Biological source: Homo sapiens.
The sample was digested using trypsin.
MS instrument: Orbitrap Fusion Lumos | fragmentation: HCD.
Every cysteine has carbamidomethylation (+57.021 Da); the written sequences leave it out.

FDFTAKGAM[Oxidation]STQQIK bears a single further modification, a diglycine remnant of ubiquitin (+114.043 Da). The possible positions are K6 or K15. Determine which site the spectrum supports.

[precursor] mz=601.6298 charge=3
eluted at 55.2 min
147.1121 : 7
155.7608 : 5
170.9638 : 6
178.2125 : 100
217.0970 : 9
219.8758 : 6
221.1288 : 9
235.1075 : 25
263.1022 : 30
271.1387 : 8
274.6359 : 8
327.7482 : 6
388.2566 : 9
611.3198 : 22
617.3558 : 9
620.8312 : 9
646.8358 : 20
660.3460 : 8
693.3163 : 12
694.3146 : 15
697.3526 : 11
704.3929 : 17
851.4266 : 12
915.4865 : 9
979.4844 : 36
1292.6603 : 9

ion(s): y6 at 704.3929, y7 at 851.4266 and y9 at 979.4844 | fits: K6 | does not fit: K15. Site = K6; peptide = FDFTAK[GG]GAM[Oxidation]STQQIK.

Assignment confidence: 99%
Identified fragments:
979.4844 → y9
263.1022 → b2
235.1075 → a2
611.3198 → y10²⁺
646.8358 → y11²⁺
704.3929 → y6
851.4266 → y7
697.3526 → y12²⁺
915.4865 → y9-CH4SO
617.3558 → y5
1292.6603 → y11
388.2566 → y3
147.1121 → y1